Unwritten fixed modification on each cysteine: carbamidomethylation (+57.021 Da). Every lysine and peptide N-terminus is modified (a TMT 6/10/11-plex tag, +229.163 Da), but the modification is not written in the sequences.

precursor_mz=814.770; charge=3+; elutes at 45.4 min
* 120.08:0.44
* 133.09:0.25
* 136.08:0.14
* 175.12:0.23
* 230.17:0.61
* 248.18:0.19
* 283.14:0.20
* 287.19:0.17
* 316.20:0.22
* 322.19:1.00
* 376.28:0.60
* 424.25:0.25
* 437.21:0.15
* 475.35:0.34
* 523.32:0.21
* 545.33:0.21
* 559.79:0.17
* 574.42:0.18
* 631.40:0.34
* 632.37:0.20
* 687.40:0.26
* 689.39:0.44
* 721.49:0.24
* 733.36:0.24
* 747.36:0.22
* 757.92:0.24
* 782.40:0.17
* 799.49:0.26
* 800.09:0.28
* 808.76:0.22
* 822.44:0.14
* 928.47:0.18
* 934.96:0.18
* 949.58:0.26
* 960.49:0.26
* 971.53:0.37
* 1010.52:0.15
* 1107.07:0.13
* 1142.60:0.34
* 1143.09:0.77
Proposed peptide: not identified
Neutral mass: 2441.288 Da

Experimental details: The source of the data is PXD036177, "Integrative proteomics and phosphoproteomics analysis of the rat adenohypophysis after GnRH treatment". Sample from Rattus norvegicus. The sample was digested using trypsin. Fragmentation was carried out by HCD, with Q Exactive HF as the instrument.